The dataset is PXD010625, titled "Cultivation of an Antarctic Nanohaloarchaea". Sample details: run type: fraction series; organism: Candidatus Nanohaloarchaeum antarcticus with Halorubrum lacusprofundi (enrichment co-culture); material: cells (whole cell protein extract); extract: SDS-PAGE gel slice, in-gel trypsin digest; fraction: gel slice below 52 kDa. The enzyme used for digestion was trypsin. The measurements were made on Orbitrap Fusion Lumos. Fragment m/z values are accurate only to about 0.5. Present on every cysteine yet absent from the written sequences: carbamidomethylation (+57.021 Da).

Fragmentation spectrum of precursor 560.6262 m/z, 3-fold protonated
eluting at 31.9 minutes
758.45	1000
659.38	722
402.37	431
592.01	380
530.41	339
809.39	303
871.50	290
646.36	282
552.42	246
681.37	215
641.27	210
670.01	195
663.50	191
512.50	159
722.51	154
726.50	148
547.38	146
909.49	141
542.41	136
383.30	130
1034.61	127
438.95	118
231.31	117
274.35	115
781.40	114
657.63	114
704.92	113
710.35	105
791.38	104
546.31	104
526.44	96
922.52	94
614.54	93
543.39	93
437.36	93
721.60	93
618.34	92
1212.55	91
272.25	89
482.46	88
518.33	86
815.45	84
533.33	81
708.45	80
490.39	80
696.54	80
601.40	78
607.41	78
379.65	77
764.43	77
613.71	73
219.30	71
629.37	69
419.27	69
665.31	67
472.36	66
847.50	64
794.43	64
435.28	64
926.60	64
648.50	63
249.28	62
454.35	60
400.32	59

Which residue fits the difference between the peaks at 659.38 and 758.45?
Here the gap is 99.07, a match for valine (V) with its residue mass of 99.07.

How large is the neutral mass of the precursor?
Multiplying (m/z − 1.00728) by 3 gives a neutral mass of 1678.857 Da.

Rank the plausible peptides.
VFQDGVYIVEKPTGGA
Certainty: 0.99
Next best: none found

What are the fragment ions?
y5 402.37 | y6 +K 530.41 | y7 +E 659.38 | y8 +V 758.45 | y8^2+ 379.65 | y9 +I 871.50 | y10 +Y 1034.61 | b4 490.39 | b5 +G 547.38 | b5^2+ 274.35 | b6 +V 646.36 | b7 +Y 809.39 | b8 +I 922.52 | y7-18 641.27 | y14-18^2+ 708.45 | b4-18 472.36 | b6-17 629.37 | a2 219.30 | a6 618.34 | a7 781.40 | b7-18 or y15^2+ 791.38

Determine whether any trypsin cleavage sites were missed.
Missed sites: 0.